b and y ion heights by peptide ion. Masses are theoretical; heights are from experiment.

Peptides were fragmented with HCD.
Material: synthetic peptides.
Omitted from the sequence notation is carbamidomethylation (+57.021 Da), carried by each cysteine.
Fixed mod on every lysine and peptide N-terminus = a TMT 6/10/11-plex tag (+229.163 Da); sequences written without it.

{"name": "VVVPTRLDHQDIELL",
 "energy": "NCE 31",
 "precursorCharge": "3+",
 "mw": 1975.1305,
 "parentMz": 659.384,
 "ions": [[132.1019, 10, "y1"], [245.1860, 17, "y2"], [329.2386, 6, "b1"], [428.3070, 4, "b2"], [441.2921, 4, "b6++"], [527.3754, 6, "b3"], [555.3477, 15, "b8++"], [623.8771, 21, "b9++"], [687.9064, 12, "b10++"], [745.4199, 58, "b11++"], [801.9619, 19, "b12++"], [866.4832, 100, "b13++"], [923.0252, 12, "b14++"]]}

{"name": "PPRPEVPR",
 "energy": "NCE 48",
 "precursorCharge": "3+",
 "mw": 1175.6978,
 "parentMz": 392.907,
 "ions": [[175.1190, 100, "y1"], [272.1717, 52, "y2"], [290.6920, 15, "b3++"], [299.1714, 4, "y5++"], [327.2230, 12, "b1"], [339.2184, 6, "b4++"], [371.2401, 38, "y3"], [377.2219, 3, "y6++"], [403.7397, 33, "b5++"], [425.7483, 6, "y7++"], [500.2827, 15, "y4"], [597.3355, 44, "y5"]]}

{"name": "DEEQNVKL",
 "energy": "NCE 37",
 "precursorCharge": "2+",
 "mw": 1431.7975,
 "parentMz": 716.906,
 "ions": [[345.1971, 15, "b1"], [474.2397, 85, "b2"], [489.3598, 77, "y2"], [588.4282, 31, "y3"], [603.2823, 37, "b3"], [651.3587, 100, "b7++"], [702.4711, 30, "y4"], [731.3409, 35, "b4"], [830.5297, 25, "y5"], [845.3839, 77, "b5"], [944.4523, 59, "b6"], [959.5723, 39, "y6"], [1088.6149, 12, "y7"]]}

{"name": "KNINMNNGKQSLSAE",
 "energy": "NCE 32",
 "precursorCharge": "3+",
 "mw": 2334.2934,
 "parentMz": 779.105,
 "ions": [[148.0604, 34, "y1"], [219.0975, 14, "y2"], [306.1296, 7, "y3"], [351.2392, 27, "b2++"], [407.7812, 42, "b3++"], [464.8026, 100, "b4++"], [530.3229, 48, "b5++"], [587.3444, 58, "b6++"], [587.4281, 12, "b1"], [644.3658, 39, "b7++"], [851.5055, 25, "b9++"], [915.5348, 21, "b10++"], [959.0508, 29, "b11++"], [991.5621, 9, "y7"], [1048.5836, 21, "y8"], [1059.6385, 16, "b5"], [1162.6266, 19, "y9"], [1276.6694, 12, "y10"]]}

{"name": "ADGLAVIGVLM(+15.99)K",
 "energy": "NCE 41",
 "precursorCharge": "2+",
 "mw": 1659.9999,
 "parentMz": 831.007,
 "ions": [[301.2073, 19, "b1"], [376.2757, 33, "y1"], [416.2343, 64, "b2"], [473.2557, 35, "b3"], [523.3112, 4, "y2"], [586.3398, 55, "b4"], [636.3952, 3, "y3"], [657.3769, 100, "b5"], [756.4453, 74, "b6"], [792.4851, 3, "y5"], [869.5294, 30, "b7"], [905.5692, 2, "y6"], [926.5508, 34, "b8"], [1025.6193, 19, "b9"], [1138.7034, 7, "b10"]]}

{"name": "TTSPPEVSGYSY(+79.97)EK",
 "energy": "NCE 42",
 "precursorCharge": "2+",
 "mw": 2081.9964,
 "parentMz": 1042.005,
 "ions": [[331.2179, 89, "b1"], [376.2757, 84, "y1"], [432.2656, 95, "b2"], [505.3183, 30, "y2"], [519.2976, 100, "b3"], [616.3503, 4, "b4"], [748.3480, 13, "y3"], [782.8604, 4, "y11++"], [835.3800, 18, "y4"], [842.4457, 26, "b6"], [941.5141, 7, "b7"], [998.4434, 6, "y5"], [1028.5461, 4, "b8"], [1055.4648, 12, "y6"], [1085.5676, 3, "b9"], [1142.4968, 14, "y7"], [1241.5653, 5, "y8"]]}

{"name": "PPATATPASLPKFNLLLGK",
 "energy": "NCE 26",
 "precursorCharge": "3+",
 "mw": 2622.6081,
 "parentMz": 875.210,
 "ions": [[327.2230, 5, "b1"], [376.2757, 18, "y1"], [433.2972, 38, "y2"], [495.3128, 11, "b3"], [546.3813, 32, "y3"], [596.3605, 16, "b4"], [659.4653, 25, "y4"], [667.3976, 20, "b5"], [695.9630, 2, "y8++"], [744.4893, 100, "y9++"], [768.4453, 47, "b6"], [772.5494, 12, "y5"], [795.9846, 25, "b12++"], [801.0314, 12, "y10++"], [844.5474, 11, "y11++"], [869.5188, 51, "b13++"], [886.5923, 20, "y6"], [926.5403, 27, "b14++"], [928.5923, 43, "y13++"], [936.5352, 8, "b8"], [979.1161, 12, "y14++"], [983.0823, 26, "b15++"], [1014.6347, 11, "y15++"], [1023.5672, 26, "b9"], [1033.6608, 18, "y7"], [1039.6244, 31, "b16++"], [1065.1586, 9, "y16++"], [1096.1664, 17, "b17++"], [1100.6771, 5, "y17++"], [1124.6771, 5, "b18++"], [1136.6512, 28, "b10"], [1149.2035, 29, "y18++"], [1390.9186, 4, "y8"], [1487.9714, 34, "y9"], [1601.0554, 3, "y10"], [1688.0875, 3, "y11"], [1759.1246, 2, "y12"], [1856.1774, 13, "y13"], [1957.2251, 2, "y14"]]}

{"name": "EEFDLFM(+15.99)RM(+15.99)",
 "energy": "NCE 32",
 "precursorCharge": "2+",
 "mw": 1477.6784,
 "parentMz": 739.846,
 "ions": [[166.0532, 3, "y1"], [359.2128, 12, "b1"], [488.2554, 15, "b2"], [635.3238, 6, "b3"], [657.3235, 12, "b8++"], [729.3422, 15, "y5"], [750.3508, 100, "b4"], [863.4348, 41, "b5"], [1010.5032, 29, "b6"], [1157.5386, 6, "b7"]]}

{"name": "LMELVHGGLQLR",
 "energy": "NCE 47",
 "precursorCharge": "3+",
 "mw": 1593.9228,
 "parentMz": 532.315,
 "ions": [[175.1190, 21, "y1"], [288.2030, 3, "y2"], [343.2543, 30, "b1"], [390.7274, 9, "y7++"], [416.2616, 3, "y3"], [474.2948, 33, "b2"], [476.7780, 2, "b6++"], [505.2887, 2, "b7++"], [529.3456, 2, "y4"], [533.7995, 3, "b8++"], [586.3671, 9, "y5"], [603.3373, 100, "b3"], [643.3886, 50, "y6"], [716.4214, 28, "b4"], [780.4475, 14, "y7"], [815.4898, 7, "b5"], [879.5159, 2, "y8"]]}

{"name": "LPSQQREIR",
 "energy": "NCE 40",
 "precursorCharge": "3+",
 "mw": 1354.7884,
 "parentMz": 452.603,
 "ions": [[175.1190, 68, "y1"], [288.2030, 51, "y2"], [343.2543, 100, "b1"], [417.2456, 12, "y3"], [440.3070, 3, "b2"], [458.7516, 3, "y7++"], [470.2823, 10, "b6++"], [507.2780, 36, "y8++"], [527.3391, 18, "b3"], [534.8036, 9, "b7++"], [573.3467, 1, "y4"], [591.3456, 4, "b8++"], [655.3976, 6, "b4"], [783.4562, 3, "b5"], [916.4959, 1, "y7"], [1013.5486, 4, "y8"]]}

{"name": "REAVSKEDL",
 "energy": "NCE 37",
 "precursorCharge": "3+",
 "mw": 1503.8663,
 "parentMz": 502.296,
 "ions": [[132.1019, 44, "y1"], [193.6393, 44, "b1++"], [247.1288, 44, "y2"], [258.1606, 67, "b2++"], [293.6791, 44, "b3++"], [343.2133, 33, "b4++"], [565.3583, 22, "b6++"], [586.3510, 22, "b3"], [629.8796, 22, "b7++"], [685.4194, 22, "b4"], [687.3931, 22, "b8++"], [733.4293, 33, "y4"], [772.4515, 22, "b5"], [820.4614, 100, "y5"], [919.5298, 11, "y6"]]}

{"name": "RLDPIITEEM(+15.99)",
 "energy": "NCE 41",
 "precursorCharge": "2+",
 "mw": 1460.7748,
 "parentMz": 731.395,
 "ions": [[166.0532, 27, "y1"], [295.0958, 4, "y2"], [386.2713, 12, "b1"], [412.7632, 24, "b5++"], [469.3052, 14, "b6++"], [499.3554, 5, "b2"], [519.8291, 10, "b7++"], [584.3504, 9, "b8++"], [614.3823, 100, "b3"], [648.8717, 3, "b9++"], [711.4351, 5, "b4"], [824.5192, 19, "b5"], [937.6032, 7, "b6"], [1038.6509, 2, "b7"], [1167.6935, 3, "b8"]]}

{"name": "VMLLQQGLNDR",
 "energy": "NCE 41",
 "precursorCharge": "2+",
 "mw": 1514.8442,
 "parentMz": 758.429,
 "ions": [[175.1190, 100, "y1"], [290.1459, 8, "y2"], [329.2386, 81, "b1"], [404.1888, 5, "y3"], [460.2791, 93, "b2"], [517.2729, 5, "y4"], [573.3632, 96, "b3"], [686.4473, 54, "b4"], [702.3529, 10, "y6"], [814.5058, 24, "b5"], [830.4115, 12, "y7"], [942.5644, 7, "b6"], [943.4955, 19, "y8"], [999.5859, 9, "b7"], [1056.5796, 13, "y9"], [1187.6201, 34, "y10"]]}